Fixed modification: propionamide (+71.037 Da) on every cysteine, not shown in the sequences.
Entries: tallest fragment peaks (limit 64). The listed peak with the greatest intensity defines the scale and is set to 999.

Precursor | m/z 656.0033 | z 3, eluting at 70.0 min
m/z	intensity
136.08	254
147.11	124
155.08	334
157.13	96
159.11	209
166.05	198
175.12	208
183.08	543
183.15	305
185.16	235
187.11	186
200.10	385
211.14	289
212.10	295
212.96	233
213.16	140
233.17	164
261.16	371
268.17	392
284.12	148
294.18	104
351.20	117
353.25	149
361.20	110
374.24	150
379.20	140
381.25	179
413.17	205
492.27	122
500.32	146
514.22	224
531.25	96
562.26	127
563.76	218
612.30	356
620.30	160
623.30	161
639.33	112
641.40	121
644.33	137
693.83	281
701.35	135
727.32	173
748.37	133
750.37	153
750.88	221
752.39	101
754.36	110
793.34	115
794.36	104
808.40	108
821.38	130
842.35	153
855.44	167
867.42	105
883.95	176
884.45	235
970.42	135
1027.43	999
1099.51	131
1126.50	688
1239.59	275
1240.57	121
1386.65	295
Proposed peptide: AQGPILFIVGQDDHNWR - firm
Molecular formula: C89H132N26O25 | Theoretical neutral mass: 1964.9857 Da | Precursor error: +1.2 ppm | Backbone bonds with an ion: 13 of 16 | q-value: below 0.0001 | Precursor neutral mass: 1964.988 Da | Stretches of unproven order: A1-Q2, P4-I5, H14-N15
Fragment annotation: 175.12 -> y1 +R, 361.20 -> y2 +W, 612.30 -> y4 +HN, 727.32 -> y5 +D, 842.35 -> y6 +D, 970.42 -> y7 +Q, 1027.43 -> y8 +G, 514.22 -> y8^2, 1126.50 -> y9 +V, 563.76 -> y9^2, 1239.59 -> y10 +I, 620.30 -> y10^2, 1386.65 -> y11 +F, 693.83 -> y11^2, 750.37 -> y12^2 +L, 855.44 -> y14^2 +PI, 883.95 -> y15^2 +G, 200.10 -> b2 +AQ, 413.17 -> y6-NH3^2, 183.08 -> b2-NH3, 155.08 -> internal GP, 183.15 -> internal PI-CO, 185.16 -> internal IV-CO, 211.14 -> internal PI, 213.16 -> internal IV, 233.17 -> internal LF-CO, 261.16 -> internal LF, 268.17 -> internal GPI, 374.24 -> internal ILF, 381.25 -> internal GPIL, 750.88 -> y12^2 iso1, 884.45 -> y15^2 iso1

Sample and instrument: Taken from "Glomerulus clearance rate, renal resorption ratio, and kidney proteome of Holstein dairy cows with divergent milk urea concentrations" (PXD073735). Organism: Bos taurus. Recorded for this sample: strain: German Holstein; material: kidney cortex and medulla; medium: total mixed ration, 15% crude protein. The protein sample was treated with trypsin for digestion. Data acquired on Q Exactive HF.